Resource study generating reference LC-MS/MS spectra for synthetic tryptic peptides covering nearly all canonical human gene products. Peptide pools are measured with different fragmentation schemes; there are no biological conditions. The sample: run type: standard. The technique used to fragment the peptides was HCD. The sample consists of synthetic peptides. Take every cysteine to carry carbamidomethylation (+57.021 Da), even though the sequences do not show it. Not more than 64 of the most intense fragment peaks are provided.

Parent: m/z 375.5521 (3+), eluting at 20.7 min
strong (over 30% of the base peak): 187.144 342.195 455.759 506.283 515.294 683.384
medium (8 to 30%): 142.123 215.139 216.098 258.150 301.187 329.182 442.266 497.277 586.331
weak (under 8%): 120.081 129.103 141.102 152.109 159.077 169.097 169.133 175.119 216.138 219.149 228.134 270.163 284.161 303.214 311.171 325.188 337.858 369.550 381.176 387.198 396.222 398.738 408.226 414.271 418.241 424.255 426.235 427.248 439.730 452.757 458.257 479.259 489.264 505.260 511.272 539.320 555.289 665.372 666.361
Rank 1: ITGGLPAPDRK, probability 99%
Modified residues: none | Share of listed intensity explained: 91% | Backbone bonds with an ion: 9 of 10 | Measured neutral mass: 1123.634 Da
Fragment assignments: y1-H2O = 129.103, internal PA-CO = 141.102, y2++ = 152.109, internal TG = 159.077, internal PA = 169.097, a2 = 187.144, b2 = 215.139, internal TGG = 216.098, internal GGL = 228.134, y4++ = 258.150, a4 = 301.187, y2 = 303.214, b4-H2O = 311.171, internal GGLP = 325.188, b4 = 329.182, y10+++ = 337.858, y6++ = 342.195, prec-H2O+++ = 369.550, internal PAPD = 381.176, y7++ = 398.738, a5 = 414.271, y3 = 418.241, b5-H2O = 424.255, y8++ = 427.248, b5 = 442.266, y9++ = 455.759, y10++ = 506.283, y4 = 515.294, b6 = 539.320, y5 = 586.331, y6-H2O = 665.372, y6-NH3 = 666.361, y6 = 683.384